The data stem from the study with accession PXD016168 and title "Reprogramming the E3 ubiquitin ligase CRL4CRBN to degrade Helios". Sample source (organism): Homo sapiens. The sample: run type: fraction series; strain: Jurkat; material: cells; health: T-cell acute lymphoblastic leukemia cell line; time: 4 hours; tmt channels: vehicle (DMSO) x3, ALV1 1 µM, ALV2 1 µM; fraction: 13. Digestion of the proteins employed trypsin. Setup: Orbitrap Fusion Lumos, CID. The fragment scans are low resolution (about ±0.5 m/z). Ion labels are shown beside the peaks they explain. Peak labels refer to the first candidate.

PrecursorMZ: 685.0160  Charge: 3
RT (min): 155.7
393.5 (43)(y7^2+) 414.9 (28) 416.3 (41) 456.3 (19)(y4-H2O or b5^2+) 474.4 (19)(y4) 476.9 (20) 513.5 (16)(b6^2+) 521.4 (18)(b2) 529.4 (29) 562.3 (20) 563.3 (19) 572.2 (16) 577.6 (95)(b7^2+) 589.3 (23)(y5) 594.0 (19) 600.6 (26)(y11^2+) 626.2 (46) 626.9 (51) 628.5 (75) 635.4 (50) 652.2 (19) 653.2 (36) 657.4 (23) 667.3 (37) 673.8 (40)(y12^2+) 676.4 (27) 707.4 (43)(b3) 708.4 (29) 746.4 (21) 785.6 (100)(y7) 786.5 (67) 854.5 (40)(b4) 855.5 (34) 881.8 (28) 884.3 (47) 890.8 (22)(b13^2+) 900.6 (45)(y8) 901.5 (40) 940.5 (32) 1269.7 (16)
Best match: [TMT6plex]-QYWFGNQDPVDTVVR
Confidence: very strong, 99%
Alternative assignments: none
Monoisotopic mass: 2052.0268 Da | Error: -0.3 ppm | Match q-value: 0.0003 | Protein match: Zinc finger FYVE domain-containing protein 1 (ZFYVE1, Q9HBF4) | Protein positions: 522-536